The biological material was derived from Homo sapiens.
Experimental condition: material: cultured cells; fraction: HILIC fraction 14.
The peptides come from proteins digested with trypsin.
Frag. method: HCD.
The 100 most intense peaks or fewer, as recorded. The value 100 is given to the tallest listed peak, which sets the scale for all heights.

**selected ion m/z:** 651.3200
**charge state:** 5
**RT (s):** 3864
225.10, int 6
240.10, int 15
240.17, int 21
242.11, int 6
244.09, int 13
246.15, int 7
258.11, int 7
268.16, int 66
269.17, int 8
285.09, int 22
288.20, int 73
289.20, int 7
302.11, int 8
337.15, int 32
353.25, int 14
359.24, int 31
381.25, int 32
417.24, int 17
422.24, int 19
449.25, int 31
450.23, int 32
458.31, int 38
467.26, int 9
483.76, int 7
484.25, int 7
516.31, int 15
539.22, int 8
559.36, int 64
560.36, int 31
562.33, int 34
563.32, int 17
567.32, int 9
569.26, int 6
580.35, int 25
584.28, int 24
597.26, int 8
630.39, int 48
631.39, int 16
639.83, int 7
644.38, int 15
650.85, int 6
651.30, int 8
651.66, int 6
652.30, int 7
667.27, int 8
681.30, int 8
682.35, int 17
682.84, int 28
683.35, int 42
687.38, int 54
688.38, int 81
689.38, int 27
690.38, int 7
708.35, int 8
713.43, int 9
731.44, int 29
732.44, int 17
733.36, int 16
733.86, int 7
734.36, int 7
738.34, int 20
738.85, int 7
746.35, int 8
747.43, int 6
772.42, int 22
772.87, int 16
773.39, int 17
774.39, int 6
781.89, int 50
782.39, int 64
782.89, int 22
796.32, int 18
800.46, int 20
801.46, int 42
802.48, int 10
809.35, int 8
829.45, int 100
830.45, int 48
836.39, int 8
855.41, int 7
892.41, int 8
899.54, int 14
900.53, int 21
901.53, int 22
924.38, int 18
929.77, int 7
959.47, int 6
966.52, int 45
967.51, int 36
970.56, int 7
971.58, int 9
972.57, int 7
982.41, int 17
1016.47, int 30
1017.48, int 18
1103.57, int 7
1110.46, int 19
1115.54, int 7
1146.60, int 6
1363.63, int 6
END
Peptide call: QAPGLLWDASHQQEQPTSSSHHGGAGAVEIR isolated at M+1 (strong)
Mods: none
Monoisotopic mass: 3250.5504 Da
Protein: Bcl2-associated agonist of cell death (BAD, Q92934)
Residues: 40-70
Peak identities:
m/z 268.16: int PGL
m/z 269.17: int PGL isotope
m/z 288.20: y2
m/z 289.20: y2 isotope
m/z 337.15: b4-NH3
m/z 381.25: int PGLL
m/z 417.24: y3
m/z 449.25: b5-H2O
m/z 450.23: b5-NH3
m/z 467.26: b5
m/z 483.76: y10++
m/z 484.25: y10++ isotope
m/z 516.31: y4
m/z 562.33: b6-H2O
m/z 563.32: b6-NH3
m/z 580.35: b6
m/z 597.26: int PTSSSH
m/z 644.38: y6
m/z 682.84: y14++
m/z 708.35: b13-NH3++
m/z 733.36: y15++
m/z 733.86: y15++ isotope
m/z 734.36: y15++ 2nd isotope
m/z 772.42: y8
m/z 781.89: y16++
m/z 782.39: y16++ isotope
m/z 782.89: y16++ 2nd isotope
m/z 829.45: y9
m/z 830.45: y9 isotope
m/z 836.39: b15-H2O++
m/z 966.52: y10
m/z 1103.57: y11